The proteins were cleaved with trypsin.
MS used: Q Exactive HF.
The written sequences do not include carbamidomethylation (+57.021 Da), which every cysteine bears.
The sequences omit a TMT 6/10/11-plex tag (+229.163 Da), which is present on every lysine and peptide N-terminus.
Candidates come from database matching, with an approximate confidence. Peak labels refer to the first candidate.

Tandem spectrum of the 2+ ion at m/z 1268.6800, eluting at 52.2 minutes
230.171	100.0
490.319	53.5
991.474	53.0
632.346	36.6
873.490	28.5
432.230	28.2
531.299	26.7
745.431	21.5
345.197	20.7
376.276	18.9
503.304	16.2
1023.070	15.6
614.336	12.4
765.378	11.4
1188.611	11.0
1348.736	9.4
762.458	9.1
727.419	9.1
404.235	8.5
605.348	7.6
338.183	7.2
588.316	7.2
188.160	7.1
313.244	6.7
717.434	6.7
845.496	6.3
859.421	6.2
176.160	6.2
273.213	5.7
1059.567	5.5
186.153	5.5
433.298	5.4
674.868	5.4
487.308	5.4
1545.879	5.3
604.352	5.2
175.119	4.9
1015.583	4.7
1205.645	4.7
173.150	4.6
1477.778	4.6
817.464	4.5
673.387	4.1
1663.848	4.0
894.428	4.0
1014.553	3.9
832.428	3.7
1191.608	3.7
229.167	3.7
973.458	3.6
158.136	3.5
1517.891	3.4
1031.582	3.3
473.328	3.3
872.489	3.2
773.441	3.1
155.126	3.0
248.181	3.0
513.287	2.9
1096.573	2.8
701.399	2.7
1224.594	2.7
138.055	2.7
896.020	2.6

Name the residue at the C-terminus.
K (lysine).

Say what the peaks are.
376.276 = y1 +K, 433.298 = y2 +G, 490.319 = y3 +G, 605.348 = y4 +D, 765.378 = y5 +C, 894.428 = y6 +E, 991.474 = y7 +P, 1348.736 = y8 +K, 674.868 = y8^2+, 1477.778 = y9 +E, 1663.848 = y10 +W, 832.428 = y10^2+, 1096.573 = y15^2+, 345.197 = b1 +D, 432.230 = b2 +S, 531.299 = b3 +V, 632.346 = b4 +T, 745.431 = b5 +L, 873.490 = b6 +Q, 1059.567 = b7 +W, 1188.611 = b8 +E, 1545.879 = b9 +K, 773.441 = b9^2+, 588.316 = y4-NH3, 973.458 = y7-H2O, 513.287 = b3-H2O, 614.336 = b4-H2O, 727.419 = b5-H2O, 404.235 = a2, 503.304 = a3, 604.352 = a4, 717.434 = a5, 845.496 = a6, 487.308 = internal EK, 673.387 = internal WEK, 230.171 = intact tag

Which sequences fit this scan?
DSVTLQWEKPECDGGK
ID confidence: 0.99

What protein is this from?
Titin (Ttn, A2ASS6), residues 32234 to 32249.

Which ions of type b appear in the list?
b1, b2, b3, b4, b5, b6, b7, b8 and b9.

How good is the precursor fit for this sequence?
Calc. m/z 1268.6697, error +8.1 ppm.

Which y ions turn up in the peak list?
y1, y2, y3, y4, y5, y6, y7, y8, y9, y10 and y15.